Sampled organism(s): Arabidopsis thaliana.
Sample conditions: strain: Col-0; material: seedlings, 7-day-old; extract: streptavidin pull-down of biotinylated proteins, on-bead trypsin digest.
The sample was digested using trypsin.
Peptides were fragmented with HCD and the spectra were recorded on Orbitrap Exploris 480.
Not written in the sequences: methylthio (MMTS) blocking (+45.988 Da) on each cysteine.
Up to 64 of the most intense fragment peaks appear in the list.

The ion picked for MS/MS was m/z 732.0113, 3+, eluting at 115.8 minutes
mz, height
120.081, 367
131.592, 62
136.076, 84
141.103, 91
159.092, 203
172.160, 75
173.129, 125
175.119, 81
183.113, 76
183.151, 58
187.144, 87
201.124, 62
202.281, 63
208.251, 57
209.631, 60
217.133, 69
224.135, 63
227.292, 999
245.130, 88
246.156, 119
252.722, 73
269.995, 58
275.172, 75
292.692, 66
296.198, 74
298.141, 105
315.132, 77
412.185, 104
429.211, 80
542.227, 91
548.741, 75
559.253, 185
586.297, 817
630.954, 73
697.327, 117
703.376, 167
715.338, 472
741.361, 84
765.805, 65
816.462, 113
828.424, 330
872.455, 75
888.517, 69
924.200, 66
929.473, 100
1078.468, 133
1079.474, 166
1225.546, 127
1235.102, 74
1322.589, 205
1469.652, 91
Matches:
#1 LSIPAENFPFCTIEPNEAR, probability 90%
PTMs: only the fixed ones
Chemical formula: C97H148N24O30S2
Precursor mass error: -5.2 ppm
Share of listed intensity explained: 57%
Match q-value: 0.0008
Source protein: Obg-like ATPase 1 (YchF1, Q9SA73)
Species: Arabidopsis thaliana
Observed mass: 2193.012 Da
Peak labels:
m/z 120.081: imm(F)
m/z 173.129: a_2
m/z 175.119: y_1
m/z 183.113: b_2-H2O
m/z 201.124: b_2
m/z 217.133: int(FP-CO)
m/z 245.130: int(FP)
m/z 246.156: y_2
m/z 296.198: b_3-H2O
m/z 298.141: int(PAE)
m/z 315.132: int(AEN)
m/z 412.185: int(PAEN)
m/z 559.253: int(PAENF)
m/z 586.297: y_5
m/z 697.327: y_6-H2O
m/z 715.338: y_6
m/z 828.424: y_7
m/z 872.455: b_8
m/z 929.473: y_8
m/z 1078.468: y_9
m/z 1079.474: y_9+i
m/z 1225.546: y_10
m/z 1322.589: y_11
m/z 1469.652: y_12